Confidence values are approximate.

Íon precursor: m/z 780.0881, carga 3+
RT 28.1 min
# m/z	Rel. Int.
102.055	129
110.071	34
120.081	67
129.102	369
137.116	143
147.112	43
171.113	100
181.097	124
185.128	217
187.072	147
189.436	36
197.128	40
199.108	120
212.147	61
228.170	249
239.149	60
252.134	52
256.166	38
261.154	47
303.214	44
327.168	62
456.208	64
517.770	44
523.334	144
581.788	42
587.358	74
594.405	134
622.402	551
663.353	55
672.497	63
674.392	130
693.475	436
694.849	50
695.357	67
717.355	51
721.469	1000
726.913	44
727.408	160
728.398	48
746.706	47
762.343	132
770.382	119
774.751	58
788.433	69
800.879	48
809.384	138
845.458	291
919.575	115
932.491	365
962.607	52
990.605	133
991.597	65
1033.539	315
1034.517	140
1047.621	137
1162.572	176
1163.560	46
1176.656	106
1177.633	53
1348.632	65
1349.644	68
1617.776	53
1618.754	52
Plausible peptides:
1. VRGPIVVPTAGEETSGNSGNLRK (prob. 99%)
Mods: none; Monoisotopic mass: 2337.2401 Da; Precursor error: +1.0 ppm; Share of listed intensity explained: 73%; Species: Homo sapiens; Precursor neutral mass: 2337.242 Da; Residues the ladder does not order: V1-I5, P8-T9, G19-L21
Identified fragments:
- b(7), 721.469
- b(6), 622.402
- a(7), 693.475
- y(1)-H2O, 129.102
- y(9), 932.491
- y(10), 1033.539
- y(8), 845.458
- y(11), 1162.572
- int GE, 187.072
- b(5), 523.334
- y(16)^2, 809.384
- b(11), 1047.621
- a(6), 594.405
- b(10), 990.605
- y(6), 674.392
- E immonium, 102.055
- int PT-H2O, 181.097
- int PT, 199.108
- b(9), 919.575
- b(12), 1176.656
- int PT-CO, 171.113
- y(5), 587.358
- y(7), 788.433
- y(13) iso1, 1349.644
- b(2)-NH3^2, 120.081
- y(13), 1348.632
- int PTAGE, 456.208
- int PTAG, 327.168
- b(2)-NH3, 239.149
- y(16), 1617.776
- a(10), 962.607
- y(16)-NH3^2, 800.879
- y(2), 303.214
- y(1), 147.112
- y(11)^2, 581.788
- int VP, 197.128

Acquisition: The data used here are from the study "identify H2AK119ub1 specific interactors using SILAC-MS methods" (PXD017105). In terms of species, the sample is from Homo sapiens. The study seeks nuclear proteins that bind specifically to nucleosomes carrying H2A lysine 119 monoubiquitination. Immobilised unmodified H2A or H2AK119ub1 mononucleosomes were incubated with SILAC light or heavy 293T nuclear extracts, and the pull-downs were combined and analysed in forward and label-swapped reverse experiments, each in duplicate. Sample conditions: strain: HEK293T; material: nuclear extract pull-down; extract: mononucleosome pull-down, in-gel digest; bait: H2AK119ub1 mononucleosome and unmodified H2A mononucleosome mixed. The peptides result from digestion with trypsin. Note that the data were acquired on Q Exactive with HCD fragmentation.